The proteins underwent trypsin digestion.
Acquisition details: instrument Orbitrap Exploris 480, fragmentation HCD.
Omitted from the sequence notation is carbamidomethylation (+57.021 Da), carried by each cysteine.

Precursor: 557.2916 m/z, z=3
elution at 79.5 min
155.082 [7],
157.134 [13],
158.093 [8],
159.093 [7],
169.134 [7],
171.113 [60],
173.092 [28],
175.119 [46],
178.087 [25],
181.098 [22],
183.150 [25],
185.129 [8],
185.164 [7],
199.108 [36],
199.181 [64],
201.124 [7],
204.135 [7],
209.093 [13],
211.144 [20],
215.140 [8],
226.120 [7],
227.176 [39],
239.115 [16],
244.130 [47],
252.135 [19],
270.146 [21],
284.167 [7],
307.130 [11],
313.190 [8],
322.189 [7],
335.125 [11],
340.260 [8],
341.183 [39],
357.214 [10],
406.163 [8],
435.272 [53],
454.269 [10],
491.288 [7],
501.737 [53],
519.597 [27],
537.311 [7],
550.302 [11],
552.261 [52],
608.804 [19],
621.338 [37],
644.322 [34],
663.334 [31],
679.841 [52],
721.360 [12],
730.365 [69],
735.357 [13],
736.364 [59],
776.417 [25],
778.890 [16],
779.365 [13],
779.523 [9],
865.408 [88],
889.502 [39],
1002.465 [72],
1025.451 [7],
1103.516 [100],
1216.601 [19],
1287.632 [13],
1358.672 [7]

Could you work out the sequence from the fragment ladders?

The precursor has m/z 557.2916 and charge 3+, which gives a neutral mass of 1668.853 Da.

From the C-terminus, the y series, with water plus one proton (19.018) as its origin:
y1 175.119: +156.101 = R
y2 322.189: +147.070 = F
y3 435.272: +113.083 = L/I
y4 550.302: +115.030 = D
y5 621.338: +71.036 = A
y6 736.364: +115.026 = D
y7 865.408: +129.044 = E
y8 1002.465: +137.057 = H
y9 1103.516: +101.051 = T
y10 1216.601: +113.085 = L/I
y11 1287.632: +71.031 = A
y12 1358.672: +71.040 = A
Intact peptide (MH+) less the final y ion: 311.19 = an unresolved gap

b ladder, starting at 1.007 for a proton, read from the N-terminus:
b2 211.144: +210.137 = a gap, perhaps L/I + P
b? 454.269: +243.125 = a gap, perhaps D + K, or R + S

Across the two ladders, b 211.144 to the complement of y 1358.672: 101.05 = T

Sequence with mass gaps: <210.137>TAALTHEDADLFR. I and L are not distinguished.

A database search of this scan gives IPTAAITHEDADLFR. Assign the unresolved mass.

Gap 210.137 -> IP (210.137)
The whole peptide comes to 1668.847 Da, against 1668.853 measured.

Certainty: firm, 99%
Ions assigned:
1103.516  y9
865.408  y7
1002.465  y8
730.365  y13^2+
171.113  int PT-CO
736.364  y6
435.272  y3
501.737  y8^2+
679.841  y12^2+
552.261  y9^2+
244.130  int TAA
175.119  y1
341.183  int PTAA
621.338  y5
199.108  int PT
644.322  y11^2+
173.092  int TA
519.597  y14^3+
183.150  a2
181.098  int PT-H2O
270.146  int PTA
211.144  b2
608.804  y10^2+
252.135  int PTA-H2O
1216.601  y10
778.890  y14^2+
239.115  int TH
1287.632  y11
157.134  int AI-CO
721.360  y13-H2O^2+
550.302  y4
357.214  int TAAI
454.269  b5
185.129  int AI
215.140  int IT
158.093  y1-NH3
226.120  int TAA-H2O
155.082  int TA-H2O
322.189  y2
1358.672  y12